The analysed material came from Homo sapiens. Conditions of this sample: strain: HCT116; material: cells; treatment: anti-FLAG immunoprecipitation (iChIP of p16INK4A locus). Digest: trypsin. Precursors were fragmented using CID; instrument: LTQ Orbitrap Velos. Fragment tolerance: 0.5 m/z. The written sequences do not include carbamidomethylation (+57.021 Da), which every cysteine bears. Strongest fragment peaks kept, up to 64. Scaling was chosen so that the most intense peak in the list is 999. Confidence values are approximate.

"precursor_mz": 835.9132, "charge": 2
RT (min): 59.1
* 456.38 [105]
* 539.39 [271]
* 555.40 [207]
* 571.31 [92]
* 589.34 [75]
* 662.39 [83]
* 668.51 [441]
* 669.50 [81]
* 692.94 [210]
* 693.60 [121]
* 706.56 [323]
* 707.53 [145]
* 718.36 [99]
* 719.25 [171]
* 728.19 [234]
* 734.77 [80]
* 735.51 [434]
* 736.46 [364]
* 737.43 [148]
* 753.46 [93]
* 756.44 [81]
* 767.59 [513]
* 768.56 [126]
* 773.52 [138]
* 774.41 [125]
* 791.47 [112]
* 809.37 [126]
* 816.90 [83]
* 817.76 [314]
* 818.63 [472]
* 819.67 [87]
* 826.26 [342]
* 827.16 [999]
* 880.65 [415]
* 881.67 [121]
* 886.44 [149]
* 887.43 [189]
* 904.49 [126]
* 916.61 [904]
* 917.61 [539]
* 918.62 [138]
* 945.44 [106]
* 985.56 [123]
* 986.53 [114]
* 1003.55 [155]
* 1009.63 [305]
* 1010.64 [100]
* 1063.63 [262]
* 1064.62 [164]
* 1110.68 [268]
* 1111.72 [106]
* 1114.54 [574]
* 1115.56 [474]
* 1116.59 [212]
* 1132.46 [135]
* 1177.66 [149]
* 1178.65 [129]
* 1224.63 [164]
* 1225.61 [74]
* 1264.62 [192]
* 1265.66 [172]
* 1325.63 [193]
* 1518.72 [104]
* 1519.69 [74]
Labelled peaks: y4 = 539.39, b6 = 662.39, y5 = 668.51, y5 isotope = 669.50, y12++ = 728.19, y6 = 767.59, y6 isotope = 768.56, b7 = 791.47, parent-H2O++ = 827.16, y7 = 880.65, y7 isotope = 881.67, b8-H2O = 886.44, b8-NH3 = 887.43, b8 = 904.49, b9-H2O = 985.56, b9 = 1003.55, y8 = 1009.63, y8 isotope = 1010.64, y9 = 1110.68, y9 isotope = 1111.72, b10-H2O = 1114.54, b10-H2O isotope = 1115.56, b10 = 1132.46, y10 = 1224.63, y10 isotope = 1225.61, y11 = 1325.63, b13 = 1518.72, b13 isotope = 1519.69
Best hit: SEETNTEIVECILK[+6.0201], 0.99
Elemental formula: C63[13C]6H117N17O28S
Monoisotopic mass: 1669.8176 Da
Precursor error: -3.4 ppm
Share of listed intensity explained: 47%
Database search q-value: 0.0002
From protein: Proliferation marker protein Ki-67 (MKI67, P46013)
Order taken from the database: S1-E2, C11-L13